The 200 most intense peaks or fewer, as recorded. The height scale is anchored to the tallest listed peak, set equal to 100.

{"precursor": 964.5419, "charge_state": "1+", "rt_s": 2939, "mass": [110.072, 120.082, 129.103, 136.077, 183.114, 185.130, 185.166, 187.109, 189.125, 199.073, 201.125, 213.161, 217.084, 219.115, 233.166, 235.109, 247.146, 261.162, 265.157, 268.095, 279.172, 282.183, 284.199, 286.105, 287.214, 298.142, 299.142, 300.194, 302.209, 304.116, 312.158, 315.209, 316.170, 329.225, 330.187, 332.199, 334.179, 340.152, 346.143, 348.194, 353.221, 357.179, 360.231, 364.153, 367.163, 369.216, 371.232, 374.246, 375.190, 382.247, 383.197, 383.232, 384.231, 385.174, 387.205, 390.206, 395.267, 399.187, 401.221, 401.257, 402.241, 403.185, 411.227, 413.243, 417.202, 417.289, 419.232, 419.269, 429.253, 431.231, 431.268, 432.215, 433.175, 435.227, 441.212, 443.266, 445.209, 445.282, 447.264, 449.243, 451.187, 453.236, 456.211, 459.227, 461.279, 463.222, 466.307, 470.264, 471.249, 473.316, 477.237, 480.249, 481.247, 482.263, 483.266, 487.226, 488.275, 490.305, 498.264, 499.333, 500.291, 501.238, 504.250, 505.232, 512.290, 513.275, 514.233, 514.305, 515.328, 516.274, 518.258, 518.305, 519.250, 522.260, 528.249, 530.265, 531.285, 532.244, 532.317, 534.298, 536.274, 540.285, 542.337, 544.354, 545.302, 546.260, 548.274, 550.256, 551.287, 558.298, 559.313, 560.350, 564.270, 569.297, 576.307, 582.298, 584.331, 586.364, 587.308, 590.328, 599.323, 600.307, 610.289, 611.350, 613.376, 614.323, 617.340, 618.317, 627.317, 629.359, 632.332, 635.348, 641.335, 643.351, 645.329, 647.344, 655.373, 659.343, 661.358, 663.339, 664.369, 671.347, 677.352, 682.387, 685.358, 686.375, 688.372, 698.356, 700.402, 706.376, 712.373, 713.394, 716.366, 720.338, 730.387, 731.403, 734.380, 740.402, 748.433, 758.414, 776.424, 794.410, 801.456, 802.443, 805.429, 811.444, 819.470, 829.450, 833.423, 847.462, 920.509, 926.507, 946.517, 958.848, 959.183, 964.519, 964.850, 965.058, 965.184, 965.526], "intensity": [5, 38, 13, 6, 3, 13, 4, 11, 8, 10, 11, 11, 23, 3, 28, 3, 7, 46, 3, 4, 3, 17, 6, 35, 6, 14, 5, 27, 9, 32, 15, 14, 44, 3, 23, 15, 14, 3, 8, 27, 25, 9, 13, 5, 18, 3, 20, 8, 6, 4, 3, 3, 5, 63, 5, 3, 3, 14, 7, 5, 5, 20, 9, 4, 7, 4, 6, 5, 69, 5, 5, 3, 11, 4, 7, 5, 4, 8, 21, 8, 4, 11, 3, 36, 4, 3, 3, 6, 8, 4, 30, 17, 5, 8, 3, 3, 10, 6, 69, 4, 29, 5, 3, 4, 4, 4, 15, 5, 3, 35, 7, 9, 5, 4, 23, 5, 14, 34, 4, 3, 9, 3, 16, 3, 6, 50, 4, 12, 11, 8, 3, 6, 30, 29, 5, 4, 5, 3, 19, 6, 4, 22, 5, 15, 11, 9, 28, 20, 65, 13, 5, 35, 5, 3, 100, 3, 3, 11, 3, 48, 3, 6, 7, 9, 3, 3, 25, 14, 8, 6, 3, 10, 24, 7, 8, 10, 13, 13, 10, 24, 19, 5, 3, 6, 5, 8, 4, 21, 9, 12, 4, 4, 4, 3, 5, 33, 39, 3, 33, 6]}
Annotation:
mz,ion
120.082,imm. F
189.125,y2
233.166,a2
261.162,b2
282.183,int SVL-H2O
284.199,y3-H2O
286.105,int SES-H2O
300.194,int SVL
302.209,y3
304.116,int SES
348.194,b3
371.232,int SVLA
403.185,int SESV
417.202,int LSES
449.243,a4
459.227,b4-H2O
477.237,b4
536.274,a5
546.260,b5-H2O
564.270,b5
635.348,a6
645.329,b6-H2O
663.339,b6
686.375,y7-H2O
748.433,a7
758.414,b7-H2O
776.424,b7
819.470,a8
829.450,b8-H2O
847.462,b8
Best candidate: FLSESVLAV, 0.99
Mods: none | Precursor error: +7.2 ppm | Explained intensity: 30% | Backbone bonds with an ion: 7 of 8 | Species: Homo sapiens

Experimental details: Organism: Homo sapiens. Which protease was used? None; the peptides were measured undigested. Instrument used: Q Exactive. Fragmentation used: HCD.